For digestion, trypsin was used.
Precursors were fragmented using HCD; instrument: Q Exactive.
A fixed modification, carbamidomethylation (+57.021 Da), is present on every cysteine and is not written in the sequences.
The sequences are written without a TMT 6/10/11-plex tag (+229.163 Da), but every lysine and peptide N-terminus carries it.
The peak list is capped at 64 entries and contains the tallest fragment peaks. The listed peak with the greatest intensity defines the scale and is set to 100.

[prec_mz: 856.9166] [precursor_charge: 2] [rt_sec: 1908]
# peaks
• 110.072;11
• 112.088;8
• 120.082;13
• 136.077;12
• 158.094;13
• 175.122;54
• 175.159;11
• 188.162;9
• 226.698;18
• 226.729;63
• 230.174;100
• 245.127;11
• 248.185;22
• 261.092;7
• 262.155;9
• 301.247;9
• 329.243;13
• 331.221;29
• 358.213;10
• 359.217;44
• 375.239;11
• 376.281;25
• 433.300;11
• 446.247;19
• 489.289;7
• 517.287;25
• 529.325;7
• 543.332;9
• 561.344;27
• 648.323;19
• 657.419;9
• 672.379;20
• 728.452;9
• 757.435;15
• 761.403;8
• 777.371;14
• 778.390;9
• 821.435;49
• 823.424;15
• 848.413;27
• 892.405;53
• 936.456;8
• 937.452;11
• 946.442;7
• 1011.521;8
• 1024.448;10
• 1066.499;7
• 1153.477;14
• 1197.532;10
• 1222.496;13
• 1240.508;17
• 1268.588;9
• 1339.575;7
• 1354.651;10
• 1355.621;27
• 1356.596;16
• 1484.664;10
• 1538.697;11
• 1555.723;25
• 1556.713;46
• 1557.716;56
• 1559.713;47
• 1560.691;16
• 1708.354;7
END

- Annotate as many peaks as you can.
  y1 +R 175.122
y2 +S 262.155
y3 +L 375.239
y5 +SV 561.344
y7 +ME 821.435
y8 +D 936.456
b1 +E 359.217
b2 +S 446.247
b3 +A 517.287
b4 +M 648.323
b5 +E 777.371
b6 +D 892.405
b12 1538.697
y1-NH3 158.094
y2-NH3 245.127
y3-NH3 358.213
y5-H2O 543.332
y6-H2O 672.379
a1 331.221
a3 489.289
parent-NH3^2 848.413
imm. R-NH3 112.088
cleaved tag 230.174

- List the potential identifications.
  ESAMEDMESVLSR
Reliability: 0.99
Other contenders: -

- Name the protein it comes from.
  Eukaryotic translation initiation factor 5B (AT9943_LOCUS5686, A0A7G2E3E1), residues 1033 to 1045 (not unique: other genes encoding it, 16).

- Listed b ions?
  b1, b2, b3, b4, b5, b6 and b12.

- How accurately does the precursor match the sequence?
  The error is +13.2 ppm relative to the theoretical m/z of 856.9053.